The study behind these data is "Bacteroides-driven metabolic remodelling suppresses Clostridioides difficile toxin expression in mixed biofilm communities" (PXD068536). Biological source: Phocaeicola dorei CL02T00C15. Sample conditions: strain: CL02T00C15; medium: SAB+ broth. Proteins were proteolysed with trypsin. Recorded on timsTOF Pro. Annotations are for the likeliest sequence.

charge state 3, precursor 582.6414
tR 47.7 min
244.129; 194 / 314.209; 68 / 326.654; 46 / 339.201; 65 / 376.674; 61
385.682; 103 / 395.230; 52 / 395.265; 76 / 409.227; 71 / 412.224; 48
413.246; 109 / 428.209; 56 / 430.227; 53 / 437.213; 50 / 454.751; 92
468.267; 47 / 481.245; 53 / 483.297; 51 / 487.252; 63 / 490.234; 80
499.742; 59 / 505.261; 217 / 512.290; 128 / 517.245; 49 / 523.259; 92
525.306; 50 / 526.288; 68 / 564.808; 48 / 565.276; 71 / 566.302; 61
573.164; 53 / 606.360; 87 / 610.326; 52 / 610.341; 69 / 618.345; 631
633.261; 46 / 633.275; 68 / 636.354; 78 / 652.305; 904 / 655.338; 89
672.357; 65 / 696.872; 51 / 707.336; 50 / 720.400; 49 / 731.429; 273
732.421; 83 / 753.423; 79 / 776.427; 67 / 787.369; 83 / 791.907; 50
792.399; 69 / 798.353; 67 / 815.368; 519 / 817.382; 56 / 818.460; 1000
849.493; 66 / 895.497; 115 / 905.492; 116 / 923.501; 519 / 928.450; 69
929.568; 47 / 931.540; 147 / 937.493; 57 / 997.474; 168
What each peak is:
| m/z | ion |
|---|---|
| 505.261 | y(4) |
| 618.345 | y(5) |
| 731.429 | y(6) |
| 818.460 | y(7) |
| 931.540 | y(8) |
| 523.259 | b(5) |
| 652.305 | b(6) |
| 326.654 | b(6) 2+ |
| 815.368 | b(7) |
| 928.450 | b(8) |
| 487.252 | y(4)-H2O |
| 244.129 | y(4)-H2O 2+ |
| 997.474 | b(9)-H2O |
| 787.369 | a(7) |
| 314.209 | internal-ISL |
Sequence: SHALNEYISLIEQTK
How sure: 99%
Elemental formula: C77H124N20O26; Calculated mass: 1744.8996 Da; Explained intensity: 54%; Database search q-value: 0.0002; Order not fixed by the main ion series: S1-N5, E12-K15